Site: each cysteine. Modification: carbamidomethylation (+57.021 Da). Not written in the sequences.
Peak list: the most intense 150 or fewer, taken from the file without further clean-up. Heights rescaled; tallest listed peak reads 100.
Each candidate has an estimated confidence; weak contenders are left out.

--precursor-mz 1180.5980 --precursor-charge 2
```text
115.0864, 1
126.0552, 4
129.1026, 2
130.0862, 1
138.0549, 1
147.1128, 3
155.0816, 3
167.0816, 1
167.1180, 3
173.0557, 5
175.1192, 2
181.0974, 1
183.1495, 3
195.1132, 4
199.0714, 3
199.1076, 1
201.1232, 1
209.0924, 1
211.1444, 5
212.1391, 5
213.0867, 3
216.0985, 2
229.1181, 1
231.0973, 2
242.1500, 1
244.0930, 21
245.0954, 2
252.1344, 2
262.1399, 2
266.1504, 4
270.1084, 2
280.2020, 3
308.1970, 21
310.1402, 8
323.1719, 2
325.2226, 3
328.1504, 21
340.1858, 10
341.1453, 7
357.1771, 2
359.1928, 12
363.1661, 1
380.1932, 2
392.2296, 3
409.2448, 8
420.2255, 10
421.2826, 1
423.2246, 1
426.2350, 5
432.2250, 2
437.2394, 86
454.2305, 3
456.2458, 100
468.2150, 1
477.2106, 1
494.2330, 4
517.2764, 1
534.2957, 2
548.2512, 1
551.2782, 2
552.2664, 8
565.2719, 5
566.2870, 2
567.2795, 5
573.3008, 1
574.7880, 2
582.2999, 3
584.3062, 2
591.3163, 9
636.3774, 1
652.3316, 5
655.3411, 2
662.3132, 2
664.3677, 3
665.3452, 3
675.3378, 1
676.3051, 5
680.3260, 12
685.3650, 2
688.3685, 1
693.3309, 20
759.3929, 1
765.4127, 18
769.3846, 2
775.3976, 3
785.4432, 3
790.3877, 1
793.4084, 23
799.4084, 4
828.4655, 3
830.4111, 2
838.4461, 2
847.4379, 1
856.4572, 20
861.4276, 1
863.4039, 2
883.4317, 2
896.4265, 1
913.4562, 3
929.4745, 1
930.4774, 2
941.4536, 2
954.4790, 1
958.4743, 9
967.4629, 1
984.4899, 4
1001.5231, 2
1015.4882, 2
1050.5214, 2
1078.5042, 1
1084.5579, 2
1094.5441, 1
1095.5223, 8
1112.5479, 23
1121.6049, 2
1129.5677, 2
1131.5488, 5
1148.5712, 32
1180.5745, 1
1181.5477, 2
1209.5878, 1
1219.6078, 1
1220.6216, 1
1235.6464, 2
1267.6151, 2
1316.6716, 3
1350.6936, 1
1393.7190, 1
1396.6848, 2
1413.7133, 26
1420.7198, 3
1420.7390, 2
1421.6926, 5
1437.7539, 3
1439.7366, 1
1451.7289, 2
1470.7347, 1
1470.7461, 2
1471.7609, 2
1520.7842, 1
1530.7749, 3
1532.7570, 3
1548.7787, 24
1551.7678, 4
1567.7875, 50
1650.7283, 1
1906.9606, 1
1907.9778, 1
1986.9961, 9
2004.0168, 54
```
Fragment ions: 456.2458 -> y4, 437.2394 -> int(PPLE), 2004.0168 -> y20, 1567.7875 -> y16, 1148.5712 -> y11, 1413.7133 -> y14, 793.4084 -> b8, 244.0930 -> b3, 308.1970 -> int(LPP), 765.4127 -> a8, 359.1928 -> y3, 420.2255 -> int(PGPPA), 340.1858 -> int(PLE), 591.3163 -> int(PPLEPG), 1986.9961 -> y20-NH3, 310.1402 -> int(PPD), 565.2719 -> int(PPANNA), 173.0557 -> b2, 211.1444 -> int(LP), 426.2350 -> a5, 567.2795 -> y5-NH3, 1131.5488 -> y11-NH3, 195.1132 -> int(PP), 494.2330 -> int(PPANN), 266.1504 -> int(PPA), 1316.6716 -> y13, 183.1495 -> int(LP-CO), 454.2305 -> b5, 147.1128 -> y1, 167.1180 -> int(PP-CO), 213.0867 -> int(PD), 664.3677 -> b7, 775.3976 -> b8-H2O, 155.0816 -> int(PG), 655.3411 -> y6, 584.3062 -> y5, 1470.7461 -> y15, 357.1771 -> b4, 1396.6848 -> y14-NH3, 380.1932 -> int(PPAN), 262.1399 -> y2, 534.2957 -> int(PPLEP), 769.3846 -> y7, 216.0985 -> a3, 245.0954 -> b3 isotope, 551.2782 -> b6, 1471.7609 -> y15 isotope, 323.1719 -> int(QPP), 252.1344 -> int(PGP), 883.4317 -> y8, 129.1026 -> y1-H2O, 1907.9778 -> y19 isotope, 242.1500 -> int(GAL), 1219.6078 -> y12, 517.2764 -> int(PGPPAP), 130.0862 -> y1-NH3, 1906.9606 -> y19, 421.2826 -> int(LPPL), 1220.6216 -> y12 isotope, 929.4745 -> b10-H2O
Possible sequences:
1. DGALPPLEPGPPAPPANNAQPPDK (confidence 0.99)
Chemical formula: C105H162N28O34
Calculated monoisotopic mass: 2359.1808 Da
Precursor mass error: +0.3 ppm
Explained intensity: 65%
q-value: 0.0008
Order not shown by the fragments: D1-G2, P14-A16

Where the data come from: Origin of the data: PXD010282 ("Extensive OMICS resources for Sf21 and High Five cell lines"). Species in the dataset: Spodoptera frugiperda and Trichoplusia ni. Recorded for this sample: strain: Sf21; material: cells; extract: tryptic peptides, high pH reversed-phase prefractionated; method: MaxQuant Andromeda peak list, HCD FTMS. Proteins were subjected to digestion with trypsin. These are deconvoluted peaks, so an ion of higher charge, the precursor included, can appear at its 1+ m/z.